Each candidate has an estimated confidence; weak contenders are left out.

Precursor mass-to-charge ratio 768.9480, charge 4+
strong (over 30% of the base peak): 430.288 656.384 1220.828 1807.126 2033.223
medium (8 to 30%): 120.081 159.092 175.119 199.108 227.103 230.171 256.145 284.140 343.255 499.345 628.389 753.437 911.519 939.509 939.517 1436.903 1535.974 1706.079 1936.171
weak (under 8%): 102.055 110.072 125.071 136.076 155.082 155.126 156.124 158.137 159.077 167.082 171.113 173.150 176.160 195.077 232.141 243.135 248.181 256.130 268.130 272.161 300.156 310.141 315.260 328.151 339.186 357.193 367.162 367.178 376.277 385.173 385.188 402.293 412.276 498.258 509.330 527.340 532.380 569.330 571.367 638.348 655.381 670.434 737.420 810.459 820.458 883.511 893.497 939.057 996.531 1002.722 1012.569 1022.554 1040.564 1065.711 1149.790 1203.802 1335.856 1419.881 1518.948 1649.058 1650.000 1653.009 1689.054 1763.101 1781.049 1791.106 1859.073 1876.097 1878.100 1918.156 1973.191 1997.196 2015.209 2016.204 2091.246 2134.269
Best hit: (tmt)-LSPEPWTPETGLVTDAFK(tmt)LK(tmt)R [99%]
Modifications: a TMT 6/10/11-plex tag on the N-terminus, a TMT 6/10/11-plex tag on K18 and a TMT 6/10/11-plex tag on K20
Molecular formula: C134[13C]12H233N30[15N]3O38
Order not fixed by the main ion series: K18-L19
Fragment matches: imm. E 102.055 | imm. F 120.081 | internal TG 159.077 | imm. W 159.092 | internal GL 171.113 | y1 175.119 | internal TP 199.108 | internal PE 227.103 | whole tag 230.171 | internal PW-CO 256.145 | internal TGL 272.161 | internal PW 284.140 | internal TPE-H2O 310.141 | a1 315.260 | internal TPE 328.151 | b1 343.255 | internal PWT-H2O 367.178 | internal PETG 385.173 | internal PWT 385.188 | a2 402.293 | b2-H2O 412.276 | b2 430.288 | internal PETGL 498.258 | a3 499.345 | b3-H2O 509.330 | b3 527.340 | y2 532.380 | a4 628.389 | b4 656.384 | b5 753.437 | a6 911.519 | b6 939.517 | y4 1002.722 | a7 1012.569 | b7-H2O 1022.554 | b7 1040.564 | y5 1149.790 | y6-NH3 1203.802 | y6 1220.828 | y7 1335.856 | y8-NH3 1419.881 | y8 1436.903 | y9-NH3 1518.948 | y9 1535.974 | y10 1649.058 | y11-NH3 1689.054 | y11 1706.079 | y12 1807.126 | y13-H2O 1918.156 | y13 1936.171 | y14-H2O 2015.209 | y14-NH3 2016.204 | y14 2033.223 | y15 2134.269

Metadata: Species: Homo sapiens. Sample conditions: strain: iPSC line with NKX2-1 GFP and SFTPC tdTomato reporters; material: iPSC-derived alveolar epithelial type 2 cells; genotype: doxycycline-inducible KRAS G12D in AAVS1; extract: whole proteome; tmt mix: doxycycline vs vehicle. Proteins were cut into peptides with trypsin. Data were collected on Q Exactive HF-X. Peaks come from MaxQuant's processed lists, in which most multiply charged fragments are given as 1+.